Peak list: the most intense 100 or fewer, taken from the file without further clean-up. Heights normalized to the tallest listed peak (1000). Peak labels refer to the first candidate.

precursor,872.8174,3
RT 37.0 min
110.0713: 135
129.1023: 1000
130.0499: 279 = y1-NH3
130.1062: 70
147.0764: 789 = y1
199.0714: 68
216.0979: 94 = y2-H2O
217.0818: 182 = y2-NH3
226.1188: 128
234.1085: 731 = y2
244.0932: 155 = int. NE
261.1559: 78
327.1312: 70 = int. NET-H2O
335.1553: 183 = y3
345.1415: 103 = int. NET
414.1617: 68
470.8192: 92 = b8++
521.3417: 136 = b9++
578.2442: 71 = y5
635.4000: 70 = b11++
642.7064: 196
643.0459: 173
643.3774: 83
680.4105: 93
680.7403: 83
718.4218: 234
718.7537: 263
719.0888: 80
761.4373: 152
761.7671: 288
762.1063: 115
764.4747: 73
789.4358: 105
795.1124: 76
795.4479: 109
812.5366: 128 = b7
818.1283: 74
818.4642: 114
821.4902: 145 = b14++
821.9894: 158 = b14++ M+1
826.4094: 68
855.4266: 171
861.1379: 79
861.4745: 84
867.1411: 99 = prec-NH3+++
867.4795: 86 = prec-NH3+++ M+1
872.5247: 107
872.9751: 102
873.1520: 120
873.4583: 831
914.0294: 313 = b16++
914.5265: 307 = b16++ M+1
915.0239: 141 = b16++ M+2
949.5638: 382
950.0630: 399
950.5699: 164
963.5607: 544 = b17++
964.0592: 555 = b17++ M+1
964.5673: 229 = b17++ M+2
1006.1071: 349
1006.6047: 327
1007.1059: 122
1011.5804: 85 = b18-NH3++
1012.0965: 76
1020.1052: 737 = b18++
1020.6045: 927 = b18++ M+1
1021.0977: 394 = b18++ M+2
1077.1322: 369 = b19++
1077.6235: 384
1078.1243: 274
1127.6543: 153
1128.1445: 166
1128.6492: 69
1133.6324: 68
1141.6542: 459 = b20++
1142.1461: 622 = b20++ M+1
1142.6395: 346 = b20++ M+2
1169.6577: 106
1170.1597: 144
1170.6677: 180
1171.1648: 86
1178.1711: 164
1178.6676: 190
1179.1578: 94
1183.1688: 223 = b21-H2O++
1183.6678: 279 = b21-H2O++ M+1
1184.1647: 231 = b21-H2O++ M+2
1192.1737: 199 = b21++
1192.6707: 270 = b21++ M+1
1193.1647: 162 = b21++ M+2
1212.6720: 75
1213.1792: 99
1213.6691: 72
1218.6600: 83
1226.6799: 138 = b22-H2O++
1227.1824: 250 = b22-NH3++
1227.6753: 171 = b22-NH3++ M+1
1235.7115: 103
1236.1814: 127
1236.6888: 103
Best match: SKRTLLIKTVETRDGQVINETSQ (98%)
Chemical formula: C110H194N34O39
Mass error: +2.3 ppm
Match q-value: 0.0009
From protein: Vimentin (VIM, P08670)
Measured neutral mass: 2615.430 Da
Residues whose order the peaks leave open: S1-I7, V10-E11, T12-D14, G15-Q16

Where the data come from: Species: Homo sapiens. Recorded for this sample: strain: BT245; material: cells; genotype: H3K27M knockout (mutant H3F3A allele disrupted); health: diffuse midline glioma, H3K27-altered; treatment: untreated; medium: tumour stem medium; extract: HLA class I immunoprecipitation (W6/32). Peptides analyzed as is, no protease digest. The spectra come from Orbitrap Exploris 480, and fragmentation was by HCD.